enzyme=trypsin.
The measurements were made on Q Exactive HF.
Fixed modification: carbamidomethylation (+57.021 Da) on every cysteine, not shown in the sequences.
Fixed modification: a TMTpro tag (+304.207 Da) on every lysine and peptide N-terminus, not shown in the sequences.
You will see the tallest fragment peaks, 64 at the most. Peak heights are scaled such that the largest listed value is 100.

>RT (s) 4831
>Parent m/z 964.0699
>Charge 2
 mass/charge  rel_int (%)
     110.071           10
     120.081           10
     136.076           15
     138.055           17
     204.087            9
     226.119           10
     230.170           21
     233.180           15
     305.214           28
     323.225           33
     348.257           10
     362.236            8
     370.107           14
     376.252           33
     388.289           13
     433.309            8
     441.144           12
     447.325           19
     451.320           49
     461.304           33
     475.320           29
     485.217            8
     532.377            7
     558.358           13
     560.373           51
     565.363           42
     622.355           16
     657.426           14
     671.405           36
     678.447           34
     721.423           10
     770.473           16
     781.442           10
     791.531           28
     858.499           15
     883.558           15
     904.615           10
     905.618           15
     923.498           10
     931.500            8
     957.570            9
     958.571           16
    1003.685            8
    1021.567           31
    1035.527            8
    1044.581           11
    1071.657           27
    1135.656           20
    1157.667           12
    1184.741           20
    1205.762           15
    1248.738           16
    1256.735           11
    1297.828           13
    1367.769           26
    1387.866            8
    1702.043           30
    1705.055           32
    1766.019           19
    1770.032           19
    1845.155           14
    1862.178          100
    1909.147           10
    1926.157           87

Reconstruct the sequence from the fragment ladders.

The precursor's neutral mass is 1926.125 Da, given m/z 964.0699 and charge 2+.

y series read C-terminus first; origin at water plus a proton (19.018):
y1 451.320: +432.302 = K(+304.21)
y3 671.405: +220.085 = maybe G + Y; order not shown
y4 770.473: +99.068 = V
y5 883.558: +113.085 = L/I
y? 1367.769: +484.211 = a stretch that the mass alone does not identify
Last y ion to whole peptide (MH+): 559.36 = maybe R + V, after taking off the terminal +304.21; order not shown

Here is the b series, read from the N-terminus and starting from a proton (1.007):
b1 362.236: +361.229 = G with the terminal +304.21
b2 461.304: +99.068 = V
b3 560.373: +99.069 = V
b4 657.426: +97.053 = P
b6 931.500: +274.074 = maybe C(+57.02) + N; order not shown
b7 1044.581: +113.081 = L/I
b8 1157.667: +113.086 = L/I
b9 1256.735: +99.068 = V
Going from the last b ion to the whole peptide (MH+ minus water): 652.39 = a stretch that the mass alone does not identify

Sequence with mass gaps: GVVP<274.074>LLV<220.085>K. L stands for leucine or isoleucine, which have the same mass.

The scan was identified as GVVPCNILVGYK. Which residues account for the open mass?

C[Carbamidomethyl]N accounts for the 274.074 gap (calc. 274.074).
GY accounts for the 220.085 gap (calc. 220.085).
Its calculated mass is 1926.126 Da, and the precursor gives 1926.125.

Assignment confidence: almost certain, 99%
Assigned peaks: Imm-Y = 136.076, cleaved tag = 305.214, b1 = 362.236, a2 = 433.309, y1 = 451.320, b2 = 461.304, int(PCNI) = 485.217, a3 = 532.377, b3 = 560.373, b4 = 657.426, y3 = 671.405, y4 = 770.473, y5 = 883.558, b6 = 931.500, b7 = 1044.581, b8 = 1157.667, b9 = 1256.735, y9 = 1367.769